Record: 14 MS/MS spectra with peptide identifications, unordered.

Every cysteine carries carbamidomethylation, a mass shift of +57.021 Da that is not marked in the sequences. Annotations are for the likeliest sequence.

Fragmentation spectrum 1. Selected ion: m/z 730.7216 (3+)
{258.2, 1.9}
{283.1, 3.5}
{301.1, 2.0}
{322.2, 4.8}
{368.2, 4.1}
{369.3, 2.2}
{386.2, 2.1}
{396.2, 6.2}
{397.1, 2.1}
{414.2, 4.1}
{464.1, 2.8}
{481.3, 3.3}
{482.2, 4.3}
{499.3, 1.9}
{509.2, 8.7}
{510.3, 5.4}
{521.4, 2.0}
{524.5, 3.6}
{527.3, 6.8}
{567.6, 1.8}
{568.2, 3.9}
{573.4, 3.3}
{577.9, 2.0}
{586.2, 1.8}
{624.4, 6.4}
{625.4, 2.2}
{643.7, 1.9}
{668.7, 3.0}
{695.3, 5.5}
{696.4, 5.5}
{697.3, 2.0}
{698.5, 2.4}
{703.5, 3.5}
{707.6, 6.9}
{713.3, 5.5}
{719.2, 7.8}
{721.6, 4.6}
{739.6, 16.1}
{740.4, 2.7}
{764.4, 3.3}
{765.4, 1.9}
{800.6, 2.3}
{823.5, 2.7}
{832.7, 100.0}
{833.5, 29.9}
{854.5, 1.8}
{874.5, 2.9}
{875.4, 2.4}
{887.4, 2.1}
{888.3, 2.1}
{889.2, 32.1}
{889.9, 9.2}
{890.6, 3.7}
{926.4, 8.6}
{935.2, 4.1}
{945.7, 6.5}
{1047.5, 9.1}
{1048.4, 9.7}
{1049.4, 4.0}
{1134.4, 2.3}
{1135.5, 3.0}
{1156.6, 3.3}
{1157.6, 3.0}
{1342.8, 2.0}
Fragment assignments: 283.1 b3-H2O+; 301.1 b3+; 322.2 y2+; 396.2 b4-H2O+; 414.2 b4+; 509.2 b5-H2O+; 527.3 b5+; 695.3 b6-H2O+; 713.3 b6+; 739.6 y12++; 832.7 y13++; 889.2 y14++; 926.4 y7+; 935.2 b16++; 945.7 y15++
Suggested sequence: EGNLIWPLLLDHVRPDM(ox)R
Certainty: fairly high, 90%
Also possible: nothing close
PTMs: oxidation on M17; Monoisotopic mass: 2189.1415 Da; Intensity explained: 52%; Bond coverage: 6 of 17

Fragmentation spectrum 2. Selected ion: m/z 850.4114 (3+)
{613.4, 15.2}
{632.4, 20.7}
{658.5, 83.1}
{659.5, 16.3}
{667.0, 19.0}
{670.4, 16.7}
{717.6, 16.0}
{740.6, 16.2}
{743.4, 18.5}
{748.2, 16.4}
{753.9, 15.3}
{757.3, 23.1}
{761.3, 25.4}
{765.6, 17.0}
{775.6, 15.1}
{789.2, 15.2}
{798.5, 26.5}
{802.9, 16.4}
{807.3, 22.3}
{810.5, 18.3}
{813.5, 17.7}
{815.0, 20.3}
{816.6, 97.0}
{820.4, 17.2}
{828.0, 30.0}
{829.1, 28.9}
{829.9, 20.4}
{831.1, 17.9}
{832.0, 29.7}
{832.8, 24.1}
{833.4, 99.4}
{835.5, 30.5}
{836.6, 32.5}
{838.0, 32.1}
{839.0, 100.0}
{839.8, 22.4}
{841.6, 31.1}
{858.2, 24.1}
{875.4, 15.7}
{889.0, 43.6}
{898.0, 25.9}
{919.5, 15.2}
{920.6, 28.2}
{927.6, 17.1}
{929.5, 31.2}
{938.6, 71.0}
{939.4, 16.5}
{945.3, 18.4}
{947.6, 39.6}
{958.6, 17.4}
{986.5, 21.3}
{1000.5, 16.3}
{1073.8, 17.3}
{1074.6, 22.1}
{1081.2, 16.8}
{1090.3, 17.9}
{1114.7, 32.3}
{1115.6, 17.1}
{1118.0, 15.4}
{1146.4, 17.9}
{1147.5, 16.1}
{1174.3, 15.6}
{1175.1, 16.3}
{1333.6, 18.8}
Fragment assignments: 632.4 y5+; 667.0 b13++; 743.4 y6-H2O+; 761.3 y6+; 919.5 b9+; 1090.3 y20++; 1114.7 b22-H2O++
Suggested sequence: NANAYDQAASNLVAGNTLEQTVER
Certainty: fairly high, 90%
Also possible: nothing close
PTMs: none; Monoisotopic mass: 2548.2154 Da; Intensity explained: 9%; Bond coverage: 5 of 23; Source protein: Ubiquitin receptor RAD23 (KP509_18G040300, A0A8T2SNW9); Position in protein: 143-166

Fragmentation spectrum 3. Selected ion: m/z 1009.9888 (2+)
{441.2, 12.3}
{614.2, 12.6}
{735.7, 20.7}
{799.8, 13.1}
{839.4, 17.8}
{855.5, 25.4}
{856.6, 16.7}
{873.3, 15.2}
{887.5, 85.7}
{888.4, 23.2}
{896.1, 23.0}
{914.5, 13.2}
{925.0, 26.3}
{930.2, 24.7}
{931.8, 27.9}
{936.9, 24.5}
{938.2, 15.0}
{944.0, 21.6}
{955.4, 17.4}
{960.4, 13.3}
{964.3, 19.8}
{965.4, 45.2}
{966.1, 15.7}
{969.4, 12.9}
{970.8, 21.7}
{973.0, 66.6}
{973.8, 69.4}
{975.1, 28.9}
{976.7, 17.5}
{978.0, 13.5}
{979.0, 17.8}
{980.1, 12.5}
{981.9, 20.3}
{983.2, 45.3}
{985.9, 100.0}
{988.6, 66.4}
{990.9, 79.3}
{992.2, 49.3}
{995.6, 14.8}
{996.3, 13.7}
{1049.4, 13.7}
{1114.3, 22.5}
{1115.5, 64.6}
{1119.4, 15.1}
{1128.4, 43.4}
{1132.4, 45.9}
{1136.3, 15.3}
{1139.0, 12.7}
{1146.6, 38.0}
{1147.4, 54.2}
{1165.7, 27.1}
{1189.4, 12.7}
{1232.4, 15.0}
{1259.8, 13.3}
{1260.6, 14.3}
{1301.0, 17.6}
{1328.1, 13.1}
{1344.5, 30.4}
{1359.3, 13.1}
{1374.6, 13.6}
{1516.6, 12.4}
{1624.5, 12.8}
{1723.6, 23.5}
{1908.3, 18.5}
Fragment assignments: 614.2 b6-H2O+; 855.5 b8-H2O+; 856.6 b8-H2O+ isotope; 873.3 b8+; 887.5 y8+; 888.4 y8+ isotope; 960.4 b9+; 988.6 y9+; 1115.5 b11-NH3+; 1132.4 b11+; 1146.6 y11+; 1259.8 y12+
Suggested sequence: EGM(ox)VAQQLSATPQPSTTEK
Certainty: fairly high, 90%
Also possible: nothing close
PTMs: oxidation on M3; Monoisotopic mass: 2017.9626 Da; Intensity explained: 24%; Bond coverage: 5 of 18; Source protein: Importin subunit alpha (KP509_02G072800, A0A8T2VEX8); Position in protein: 51-69

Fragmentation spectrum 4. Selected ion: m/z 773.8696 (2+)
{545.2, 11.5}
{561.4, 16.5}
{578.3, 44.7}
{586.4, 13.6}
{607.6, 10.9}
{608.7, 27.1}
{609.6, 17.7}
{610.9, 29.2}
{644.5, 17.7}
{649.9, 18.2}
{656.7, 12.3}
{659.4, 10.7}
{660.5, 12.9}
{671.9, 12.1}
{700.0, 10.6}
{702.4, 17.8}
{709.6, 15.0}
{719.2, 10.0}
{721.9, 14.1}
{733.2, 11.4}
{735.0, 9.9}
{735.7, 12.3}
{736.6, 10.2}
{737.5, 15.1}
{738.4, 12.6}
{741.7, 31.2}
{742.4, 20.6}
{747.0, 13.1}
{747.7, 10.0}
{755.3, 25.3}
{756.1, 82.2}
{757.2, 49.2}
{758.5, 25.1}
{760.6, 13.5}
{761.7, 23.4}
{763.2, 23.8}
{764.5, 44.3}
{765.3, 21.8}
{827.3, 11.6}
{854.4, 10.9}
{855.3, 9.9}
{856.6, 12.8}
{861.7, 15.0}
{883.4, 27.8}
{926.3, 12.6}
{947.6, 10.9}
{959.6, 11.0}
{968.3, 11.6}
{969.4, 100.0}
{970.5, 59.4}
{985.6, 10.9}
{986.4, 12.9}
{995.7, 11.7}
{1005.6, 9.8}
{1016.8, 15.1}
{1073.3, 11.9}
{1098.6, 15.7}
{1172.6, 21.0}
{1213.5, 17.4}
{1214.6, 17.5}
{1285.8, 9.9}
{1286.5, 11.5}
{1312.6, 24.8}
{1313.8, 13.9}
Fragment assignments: 561.4 y5+; 578.3 b5+; 660.5 y6+; 764.5 prec-H2O++; 968.3 b9-H2O+; 969.4 y9+; 970.5 y9+ isotope; 986.4 b9+; 1073.3 b10+; 1098.6 y10+; 1172.6 b11+; 1213.5 y11+; 1285.8 b12+; 1312.6 y12+; 1313.8 y12+ isotope
Suggested sequence: SM(ox)VDEPDPVSVIDK
Certainty: high, 99%
Also possible: nothing close
PTMs: oxidation on M2; Monoisotopic mass: 1545.7232 Da; Intensity explained: 33%; Bond coverage: 9 of 13; Source protein: Protein phosphatase (KP509_13G062800, A0A8T2TIF5); Position in protein: 289-302

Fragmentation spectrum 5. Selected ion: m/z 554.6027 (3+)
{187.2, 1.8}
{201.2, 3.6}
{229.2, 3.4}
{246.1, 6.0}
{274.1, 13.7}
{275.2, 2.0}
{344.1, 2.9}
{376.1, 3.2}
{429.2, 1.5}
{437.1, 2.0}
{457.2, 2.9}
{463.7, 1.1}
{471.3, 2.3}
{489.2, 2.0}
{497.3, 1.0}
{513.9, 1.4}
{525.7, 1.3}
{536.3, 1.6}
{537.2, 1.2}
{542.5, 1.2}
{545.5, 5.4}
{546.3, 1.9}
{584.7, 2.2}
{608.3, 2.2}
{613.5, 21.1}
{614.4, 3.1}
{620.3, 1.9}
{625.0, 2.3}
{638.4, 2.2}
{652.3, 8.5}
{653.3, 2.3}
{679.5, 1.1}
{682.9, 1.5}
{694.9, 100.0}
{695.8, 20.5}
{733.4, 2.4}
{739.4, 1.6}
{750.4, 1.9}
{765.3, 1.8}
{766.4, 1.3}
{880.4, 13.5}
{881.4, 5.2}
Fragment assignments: 246.1 a2+; 274.1 b2+; 437.1 b3+; 584.7 y11++; 608.3 y5+; 613.5 y12++; 694.9 y13++; 733.4 y7-NH3+
Suggested sequence: SWYGGMMVAAPNIHK
Certainty: fairly high, 90%
Also possible: nothing close
PTMs: none; Monoisotopic mass: 1660.7854 Da; Intensity explained: 58%; Bond coverage: 4 of 14; Source protein: Heterokaryon incompatibility domain-containing protein (KP509_17G057800, A0A8T2SX82); Position in protein: 477-491

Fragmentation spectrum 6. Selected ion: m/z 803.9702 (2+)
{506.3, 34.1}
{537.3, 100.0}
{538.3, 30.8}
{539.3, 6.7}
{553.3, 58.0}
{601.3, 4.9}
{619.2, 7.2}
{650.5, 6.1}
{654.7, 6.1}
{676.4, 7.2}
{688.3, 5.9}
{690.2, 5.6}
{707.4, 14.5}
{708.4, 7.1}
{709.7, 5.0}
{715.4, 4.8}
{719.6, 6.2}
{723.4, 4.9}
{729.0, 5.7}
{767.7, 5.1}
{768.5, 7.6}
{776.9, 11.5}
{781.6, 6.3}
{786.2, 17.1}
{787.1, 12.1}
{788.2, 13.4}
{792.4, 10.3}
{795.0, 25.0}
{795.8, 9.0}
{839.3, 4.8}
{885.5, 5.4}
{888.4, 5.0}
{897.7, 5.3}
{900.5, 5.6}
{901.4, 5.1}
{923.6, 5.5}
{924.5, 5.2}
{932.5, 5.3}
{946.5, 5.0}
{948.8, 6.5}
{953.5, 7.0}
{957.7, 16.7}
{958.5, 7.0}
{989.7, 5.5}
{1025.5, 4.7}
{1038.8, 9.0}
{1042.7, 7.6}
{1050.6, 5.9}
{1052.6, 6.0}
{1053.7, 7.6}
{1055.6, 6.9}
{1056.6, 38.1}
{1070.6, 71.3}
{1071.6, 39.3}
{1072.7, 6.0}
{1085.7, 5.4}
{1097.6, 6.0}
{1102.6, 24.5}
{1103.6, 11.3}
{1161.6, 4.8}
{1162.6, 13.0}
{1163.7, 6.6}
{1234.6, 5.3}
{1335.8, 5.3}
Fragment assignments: 537.3 y5+; 538.3 y5+ isotope; 650.5 y6+; 688.3 b6+; 707.4 y7+; 708.4 y7+ isotope; 795.0 prec-H2O++; 900.5 b8+; 957.7 b9+; 958.5 b9+ isotope; 1042.7 a10+; 1052.6 b10-H2O+; 1053.7 b10-NH3+; 1070.6 b10+; 1071.6 b10+ isotope; 1335.8 b13+
Suggested sequence: LLGQFELVGIPPAPR
Certainty: fairly high, 90%
Also possible: nothing close
PTMs: none; Monoisotopic mass: 1605.9243 Da; Intensity explained: 43%; Bond coverage: 5 of 14

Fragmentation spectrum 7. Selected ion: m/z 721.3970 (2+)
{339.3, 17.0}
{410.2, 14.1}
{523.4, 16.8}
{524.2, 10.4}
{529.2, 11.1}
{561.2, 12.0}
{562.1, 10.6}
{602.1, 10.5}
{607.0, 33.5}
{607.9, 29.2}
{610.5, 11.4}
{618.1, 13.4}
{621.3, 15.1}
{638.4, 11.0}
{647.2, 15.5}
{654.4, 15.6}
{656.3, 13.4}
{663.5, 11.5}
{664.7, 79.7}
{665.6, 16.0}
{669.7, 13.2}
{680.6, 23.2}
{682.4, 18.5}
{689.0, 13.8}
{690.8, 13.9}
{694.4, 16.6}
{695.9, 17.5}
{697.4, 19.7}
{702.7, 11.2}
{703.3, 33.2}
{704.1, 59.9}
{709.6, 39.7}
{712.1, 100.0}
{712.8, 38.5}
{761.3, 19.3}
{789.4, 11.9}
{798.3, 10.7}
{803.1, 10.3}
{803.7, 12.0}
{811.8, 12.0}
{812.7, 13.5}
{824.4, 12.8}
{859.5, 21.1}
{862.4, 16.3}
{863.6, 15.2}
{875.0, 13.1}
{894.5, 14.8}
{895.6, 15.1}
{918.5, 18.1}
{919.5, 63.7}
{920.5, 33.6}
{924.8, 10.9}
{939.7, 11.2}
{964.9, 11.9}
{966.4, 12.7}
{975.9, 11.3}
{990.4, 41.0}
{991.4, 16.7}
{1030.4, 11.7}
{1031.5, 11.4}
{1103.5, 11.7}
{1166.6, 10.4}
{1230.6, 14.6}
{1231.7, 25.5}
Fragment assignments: 339.3 b3+; 523.4 b5+; 561.2 y5+; 663.5 b7-H2O+; 664.7 y13++; 712.1 prec-H2O++; 761.3 y7+; 862.4 y8+; 919.5 y9+; 920.5 y9+ isotope; 990.4 y10+; 991.4 y10+ isotope; 1103.5 y11+; 1166.6 b12+; 1231.7 y12+
Suggested sequence: LPQLAGTSIEGVEK
Certainty: high, 99%
Also possible: nothing close
PTMs: none; Monoisotopic mass: 1440.7824 Da; Intensity explained: 37%; Bond coverage: 9 of 13; Source protein: transketolase (KP509_07G039000, A0A8T2UDM8); Position in protein: 605-618

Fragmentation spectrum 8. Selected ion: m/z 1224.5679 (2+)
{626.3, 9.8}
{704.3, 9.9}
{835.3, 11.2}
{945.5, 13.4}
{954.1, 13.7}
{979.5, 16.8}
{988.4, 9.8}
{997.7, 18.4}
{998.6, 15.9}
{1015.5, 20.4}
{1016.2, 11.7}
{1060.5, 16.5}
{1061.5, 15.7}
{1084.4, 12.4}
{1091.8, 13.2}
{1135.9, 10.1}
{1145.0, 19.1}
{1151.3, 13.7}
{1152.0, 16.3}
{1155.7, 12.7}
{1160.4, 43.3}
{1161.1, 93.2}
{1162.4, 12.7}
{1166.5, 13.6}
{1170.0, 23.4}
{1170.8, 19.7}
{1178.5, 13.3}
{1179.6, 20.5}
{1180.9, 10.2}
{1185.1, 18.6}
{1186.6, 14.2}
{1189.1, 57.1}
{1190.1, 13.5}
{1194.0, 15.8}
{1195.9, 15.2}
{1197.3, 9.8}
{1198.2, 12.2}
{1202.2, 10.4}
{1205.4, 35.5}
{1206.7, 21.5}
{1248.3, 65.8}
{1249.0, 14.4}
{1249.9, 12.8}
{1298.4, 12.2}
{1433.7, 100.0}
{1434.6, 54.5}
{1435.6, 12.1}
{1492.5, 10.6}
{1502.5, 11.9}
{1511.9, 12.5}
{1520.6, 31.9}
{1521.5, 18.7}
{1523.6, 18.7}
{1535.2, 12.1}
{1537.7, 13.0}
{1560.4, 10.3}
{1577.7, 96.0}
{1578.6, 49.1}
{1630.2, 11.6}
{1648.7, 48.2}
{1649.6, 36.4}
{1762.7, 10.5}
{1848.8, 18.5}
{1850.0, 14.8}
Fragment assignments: 945.5 y8+; 1015.5 b12+; 1060.5 y9+; 1084.4 a13+; 1160.4 y22++; 1195.9 y23++; 1433.7 y12+; 1434.6 y12+ isotope; 1520.6 y13+; 1521.5 y13+ isotope; 1577.7 y14+; 1578.6 y14+ isotope; 1648.7 y15+; 1649.6 y15+ isotope; 1848.8 y17+
Suggested sequence: GAPTEGSSLAGSPFEDNSNEIVNR
Certainty: fairly high, 90%
Also possible: nothing close
PTMs: none; Monoisotopic mass: 2447.1201 Da; Intensity explained: 40%; Bond coverage: 9 of 23; Source protein: Uncharacterized protein (KP509_25G000400, A0A8T2RPB3); Position in protein: 140-163

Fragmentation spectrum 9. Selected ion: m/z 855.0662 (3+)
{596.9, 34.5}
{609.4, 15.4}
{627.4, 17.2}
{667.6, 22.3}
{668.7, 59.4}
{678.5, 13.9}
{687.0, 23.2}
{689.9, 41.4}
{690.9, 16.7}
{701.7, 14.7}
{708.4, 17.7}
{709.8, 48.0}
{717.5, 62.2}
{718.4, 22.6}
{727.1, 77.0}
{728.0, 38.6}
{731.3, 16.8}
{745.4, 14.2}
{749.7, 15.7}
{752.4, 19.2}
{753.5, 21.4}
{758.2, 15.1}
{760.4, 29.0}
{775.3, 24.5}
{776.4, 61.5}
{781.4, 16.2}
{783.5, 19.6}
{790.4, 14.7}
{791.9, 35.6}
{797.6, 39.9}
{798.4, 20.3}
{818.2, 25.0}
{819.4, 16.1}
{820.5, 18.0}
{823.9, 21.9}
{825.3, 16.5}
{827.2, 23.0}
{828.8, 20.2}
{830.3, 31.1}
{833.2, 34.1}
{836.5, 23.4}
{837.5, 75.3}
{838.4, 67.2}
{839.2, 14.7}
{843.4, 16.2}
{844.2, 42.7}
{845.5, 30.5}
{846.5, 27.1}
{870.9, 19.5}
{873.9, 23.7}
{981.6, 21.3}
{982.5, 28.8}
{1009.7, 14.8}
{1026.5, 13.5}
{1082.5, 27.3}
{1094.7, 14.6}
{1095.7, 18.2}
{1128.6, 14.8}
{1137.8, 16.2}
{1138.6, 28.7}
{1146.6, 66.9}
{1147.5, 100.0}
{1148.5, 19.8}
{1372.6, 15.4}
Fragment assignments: 687.0 b13++; 709.8 y12++; 781.4 y14++; 791.9 b15++; 981.6 y8+; 1094.7 y9+; 1146.6 b21++ or b11+; 1372.6 b13+
Suggested sequence: DNSHGTNFEGSPEPIYGTQFLPR
Certainty: fairly high, 90%
Also possible: nothing close
PTMs: none; Monoisotopic mass: 2562.1775 Da; Intensity explained: 13%; Bond coverage: 5 of 22; Source protein: assimilatory sulfite reductase (ferredoxin) (KP509_16G077400, A0A8T2T4Q0); Position in protein: 247-269

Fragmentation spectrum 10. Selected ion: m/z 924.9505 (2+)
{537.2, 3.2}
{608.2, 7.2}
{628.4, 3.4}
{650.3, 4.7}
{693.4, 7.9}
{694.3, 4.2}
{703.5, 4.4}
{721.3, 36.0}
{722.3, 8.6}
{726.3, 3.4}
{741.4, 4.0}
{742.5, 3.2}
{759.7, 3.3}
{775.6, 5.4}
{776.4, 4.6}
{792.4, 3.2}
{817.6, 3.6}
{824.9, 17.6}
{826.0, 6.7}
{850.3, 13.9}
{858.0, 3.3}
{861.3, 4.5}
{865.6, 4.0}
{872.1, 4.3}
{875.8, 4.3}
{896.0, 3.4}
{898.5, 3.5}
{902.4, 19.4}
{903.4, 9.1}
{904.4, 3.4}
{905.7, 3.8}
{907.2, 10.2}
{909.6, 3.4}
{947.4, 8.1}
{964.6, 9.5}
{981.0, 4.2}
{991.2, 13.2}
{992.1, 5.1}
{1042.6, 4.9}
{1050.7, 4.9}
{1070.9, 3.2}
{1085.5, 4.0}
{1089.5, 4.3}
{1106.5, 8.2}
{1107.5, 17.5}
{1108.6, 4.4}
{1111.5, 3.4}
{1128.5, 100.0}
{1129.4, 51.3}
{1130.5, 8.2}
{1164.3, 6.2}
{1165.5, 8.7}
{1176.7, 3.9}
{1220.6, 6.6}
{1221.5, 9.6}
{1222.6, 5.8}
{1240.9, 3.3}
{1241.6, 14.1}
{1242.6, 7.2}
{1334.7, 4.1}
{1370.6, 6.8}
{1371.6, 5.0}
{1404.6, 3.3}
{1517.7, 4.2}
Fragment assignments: 608.2 b5+; 693.4 a6+; 721.3 b6+; 722.3 b6+ isotope; 902.4 y8+; 903.4 y8+ isotope; 947.4 b8+; 1111.5 y10-NH3+; 1128.5 y10+; 1129.4 y10+ isotope; 1241.6 y11+; 1242.6 y11+ isotope; 1517.7 y13+
Suggested sequence: APYFELPEPATGNTWR
Certainty: fairly high, 90%
Also possible: nothing close
PTMs: none; Monoisotopic mass: 1847.8842 Da; Intensity explained: 49%; Bond coverage: 4 of 15; Source protein: Thioredoxin domain-containing protein (KP509_36G009200, A0A8T2QAN1); Position in protein: 12-27

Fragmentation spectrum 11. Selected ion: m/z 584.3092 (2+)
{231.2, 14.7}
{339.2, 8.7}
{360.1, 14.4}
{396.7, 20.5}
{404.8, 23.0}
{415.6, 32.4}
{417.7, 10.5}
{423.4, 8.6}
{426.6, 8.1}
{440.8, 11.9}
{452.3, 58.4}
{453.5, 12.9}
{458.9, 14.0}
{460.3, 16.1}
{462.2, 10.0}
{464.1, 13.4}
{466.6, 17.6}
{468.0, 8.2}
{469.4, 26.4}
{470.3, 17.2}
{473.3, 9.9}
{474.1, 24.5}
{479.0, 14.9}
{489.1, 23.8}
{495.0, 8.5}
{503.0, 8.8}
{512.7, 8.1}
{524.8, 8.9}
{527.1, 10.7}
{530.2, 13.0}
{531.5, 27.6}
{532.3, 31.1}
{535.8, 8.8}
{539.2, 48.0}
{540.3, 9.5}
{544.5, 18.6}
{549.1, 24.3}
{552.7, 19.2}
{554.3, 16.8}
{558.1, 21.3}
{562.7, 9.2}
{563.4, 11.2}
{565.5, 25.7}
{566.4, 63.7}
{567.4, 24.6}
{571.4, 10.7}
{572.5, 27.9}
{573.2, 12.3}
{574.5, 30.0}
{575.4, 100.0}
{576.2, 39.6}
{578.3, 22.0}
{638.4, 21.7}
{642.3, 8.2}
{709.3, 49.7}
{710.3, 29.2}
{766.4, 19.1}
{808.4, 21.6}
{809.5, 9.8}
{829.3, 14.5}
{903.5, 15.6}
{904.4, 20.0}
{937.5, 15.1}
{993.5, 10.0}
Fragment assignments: 231.2 b2+; 360.1 b3+; 404.8 y7++; 469.4 y8++; 530.2 b5+; 539.2 y4+; 540.3 y4+ isotope; 575.4 prec-H2O++; 576.2 prec-NH3++; 638.4 y5+; 709.3 y6+; 710.3 y6+ isotope; 766.4 b7+; 808.4 y7+; 809.5 y7+ isotope; 937.5 y8+; 993.5 b9+
Suggested sequence: TEEVAVHNIR
Certainty: high, 99%
Also possible: nothing close
PTMs: none; Monoisotopic mass: 1166.6044 Da; Intensity explained: 35%; Bond coverage: 7 of 9

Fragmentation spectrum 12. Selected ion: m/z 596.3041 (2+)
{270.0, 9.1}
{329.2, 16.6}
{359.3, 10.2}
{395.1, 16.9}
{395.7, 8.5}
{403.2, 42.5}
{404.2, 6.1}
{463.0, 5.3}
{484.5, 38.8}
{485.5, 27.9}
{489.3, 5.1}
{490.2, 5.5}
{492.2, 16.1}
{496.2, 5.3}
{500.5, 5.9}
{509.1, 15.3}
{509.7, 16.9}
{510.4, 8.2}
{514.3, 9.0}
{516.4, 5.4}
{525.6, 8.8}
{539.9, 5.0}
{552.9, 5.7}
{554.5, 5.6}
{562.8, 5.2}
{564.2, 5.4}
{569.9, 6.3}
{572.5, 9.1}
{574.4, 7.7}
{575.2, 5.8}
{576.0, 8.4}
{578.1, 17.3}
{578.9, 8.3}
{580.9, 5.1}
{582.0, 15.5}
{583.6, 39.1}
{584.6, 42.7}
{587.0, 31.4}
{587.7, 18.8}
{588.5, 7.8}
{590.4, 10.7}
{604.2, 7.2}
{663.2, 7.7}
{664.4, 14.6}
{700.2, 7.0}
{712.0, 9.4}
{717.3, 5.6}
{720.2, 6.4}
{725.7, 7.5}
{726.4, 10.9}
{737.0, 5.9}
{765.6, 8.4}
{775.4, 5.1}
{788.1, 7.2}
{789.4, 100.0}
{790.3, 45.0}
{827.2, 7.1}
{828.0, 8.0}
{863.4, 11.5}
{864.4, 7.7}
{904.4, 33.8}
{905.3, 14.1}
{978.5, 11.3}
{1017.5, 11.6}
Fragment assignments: 270.0 b3-H2O+; 329.2 y3+; 395.1 y7++; 403.2 b4+; 404.2 b4+ isotope; 492.2 y4+; 552.9 y10++; 587.0 prec-H2O++; 700.2 b7+; 789.4 y7+; 790.3 y7+ isotope; 863.4 b8+; 864.4 b8+ isotope; 904.4 y8+; 905.3 y8+ isotope; 1017.5 y9+ or b10+
Suggested sequence: SSLDPSLYGPR
Certainty: high, 99%
Also possible: nothing close
PTMs: none; Monoisotopic mass: 1190.5932 Da; Intensity explained: 42%; Bond coverage: 5 of 10; Source protein: Lipoxygenase (KP509_04G079300, A0A8T2UUN2); Position in protein: 402-412

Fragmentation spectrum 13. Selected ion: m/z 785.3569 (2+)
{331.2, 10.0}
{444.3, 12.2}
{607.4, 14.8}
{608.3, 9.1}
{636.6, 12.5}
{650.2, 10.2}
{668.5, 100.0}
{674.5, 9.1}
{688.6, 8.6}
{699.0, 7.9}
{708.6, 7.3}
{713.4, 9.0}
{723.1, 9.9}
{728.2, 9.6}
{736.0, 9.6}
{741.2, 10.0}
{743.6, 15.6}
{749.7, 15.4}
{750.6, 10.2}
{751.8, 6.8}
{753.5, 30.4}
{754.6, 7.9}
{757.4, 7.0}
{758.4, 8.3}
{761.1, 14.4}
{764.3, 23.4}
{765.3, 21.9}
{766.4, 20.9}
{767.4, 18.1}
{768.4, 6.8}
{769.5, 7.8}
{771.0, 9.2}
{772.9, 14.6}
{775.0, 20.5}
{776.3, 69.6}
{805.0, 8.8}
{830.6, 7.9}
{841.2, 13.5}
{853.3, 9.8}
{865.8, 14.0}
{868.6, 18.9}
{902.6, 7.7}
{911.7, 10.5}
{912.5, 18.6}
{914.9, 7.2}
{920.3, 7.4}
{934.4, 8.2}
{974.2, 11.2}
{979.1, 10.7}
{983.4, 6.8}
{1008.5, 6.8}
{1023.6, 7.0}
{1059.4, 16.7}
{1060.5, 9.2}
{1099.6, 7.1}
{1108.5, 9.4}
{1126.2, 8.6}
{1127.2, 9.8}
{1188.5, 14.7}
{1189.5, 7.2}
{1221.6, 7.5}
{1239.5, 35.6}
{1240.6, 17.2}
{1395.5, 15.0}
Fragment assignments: 331.2 y3+; 444.3 y4+; 607.4 y5+; 668.5 y11++; 708.6 y6+; 776.3 prec-H2O++; 912.5 y8+; 1059.4 y9+; 1060.5 y9+ isotope; 1188.5 y10+; 1189.5 y10+ isotope; 1221.6 b10-H2O+; 1239.5 b10+; 1240.6 b10+ isotope; 1395.5 b12+
Suggested sequence: AYFEM(ox)M(ox)GTYLGVR
Certainty: high, 99%
Also possible: nothing close
PTMs: oxidation on M5 and oxidation on M6; Monoisotopic mass: 1568.7003 Da; Intensity explained: 39%; Bond coverage: 9 of 12; Source protein: Heterokaryon incompatibility domain-containing protein (KP509_17G057800, A0A8T2SX82); Position in protein: 257-269

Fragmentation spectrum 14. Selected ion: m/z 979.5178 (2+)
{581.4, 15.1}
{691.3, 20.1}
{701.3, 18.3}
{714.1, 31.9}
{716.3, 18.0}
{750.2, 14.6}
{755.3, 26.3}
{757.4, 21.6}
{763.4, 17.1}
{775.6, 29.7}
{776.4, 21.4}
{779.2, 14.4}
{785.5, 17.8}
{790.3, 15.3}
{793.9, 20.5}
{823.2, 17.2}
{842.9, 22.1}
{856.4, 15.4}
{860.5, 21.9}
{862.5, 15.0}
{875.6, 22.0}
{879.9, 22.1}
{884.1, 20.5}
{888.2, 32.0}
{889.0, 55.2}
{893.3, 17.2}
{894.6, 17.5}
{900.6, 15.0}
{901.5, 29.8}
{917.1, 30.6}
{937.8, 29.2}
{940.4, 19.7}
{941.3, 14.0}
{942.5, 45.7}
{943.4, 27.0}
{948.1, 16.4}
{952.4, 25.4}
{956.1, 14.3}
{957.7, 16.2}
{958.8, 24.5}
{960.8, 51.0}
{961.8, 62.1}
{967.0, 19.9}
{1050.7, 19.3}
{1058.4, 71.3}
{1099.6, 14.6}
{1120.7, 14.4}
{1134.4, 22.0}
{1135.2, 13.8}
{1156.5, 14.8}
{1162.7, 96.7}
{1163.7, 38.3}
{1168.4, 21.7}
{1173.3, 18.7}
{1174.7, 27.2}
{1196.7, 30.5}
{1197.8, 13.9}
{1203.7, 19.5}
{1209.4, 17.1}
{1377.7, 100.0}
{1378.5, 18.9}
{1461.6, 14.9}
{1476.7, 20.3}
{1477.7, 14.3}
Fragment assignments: 581.4 b6+; 757.4 a8+; 785.5 b8+; 860.5 y7+; 900.6 b9+; 961.8 y8+; 1058.4 y9+; 1156.5 y10-NH3+; 1377.7 y12+; 1378.5 y12+ isotope; 1476.7 y13+; 1477.7 y13+ isotope
Suggested sequence: IALALVGM(ox)DPTQQTQIDK
Certainty: fairly high, 90%
Also possible: nothing close
PTMs: oxidation on M8; Monoisotopic mass: 1957.0190 Da; Intensity explained: 24%; Bond coverage: 6 of 17; Source protein: phosphopyruvate hydratase (KP509_32G034300, A0A8T2QTX4); Position in protein: 117-134

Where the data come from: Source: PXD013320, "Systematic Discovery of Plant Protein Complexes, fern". The sample was sourced from Ceratopteris richardii. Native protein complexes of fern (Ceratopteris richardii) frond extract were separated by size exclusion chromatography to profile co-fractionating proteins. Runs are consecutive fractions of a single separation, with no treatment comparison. Digested with trypsin. The instrument was Orbitrap Fusion. Expect fragment mass errors of up to 0.5 m/z.